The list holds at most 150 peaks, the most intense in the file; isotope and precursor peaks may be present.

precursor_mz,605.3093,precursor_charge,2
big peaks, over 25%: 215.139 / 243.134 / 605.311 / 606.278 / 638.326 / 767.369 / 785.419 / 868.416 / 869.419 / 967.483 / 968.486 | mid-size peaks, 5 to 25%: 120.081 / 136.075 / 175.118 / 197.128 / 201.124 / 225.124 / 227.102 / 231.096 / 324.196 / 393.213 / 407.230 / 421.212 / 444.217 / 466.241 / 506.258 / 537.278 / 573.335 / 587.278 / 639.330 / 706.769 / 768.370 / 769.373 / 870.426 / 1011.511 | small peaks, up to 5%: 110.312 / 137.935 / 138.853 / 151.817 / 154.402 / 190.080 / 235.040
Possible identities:
  ELVTETAYQR	99%
Modified residues: none; Calculated monoisotopic mass: 1208.6037 Da; Mass error: +0.3 ppm; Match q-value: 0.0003; Residues whose order the peaks leave open: E1-L2, Y8-Q9
Marked peaks: 136.08 immonium Y; 175.12 y1; 201.12 int(VT); 215.14 a2; 225.12 b2-H2O; 231.10 int(TE); 243.13 b2; 466.24 y3; 537.28 y4; 605.31 p²⁺; 638.33 y5; 639.33 y5 iso1; 767.37 y6; 768.37 y6 iso1; 769.37 y6 iso2; 868.42 y7; 869.42 y7 iso1; 870.43 y7 iso2; 967.48 y8; 968.49 y8 iso1

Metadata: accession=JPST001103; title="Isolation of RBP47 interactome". Taxonomy: Arabidopsis thaliana. Experimental condition: material: leaf; extract: anti-GFP immunoprecipitate, on-bead tryptic digest. Cleaved with trypsin. Instrument for these spectra: LTQ Orbitrap.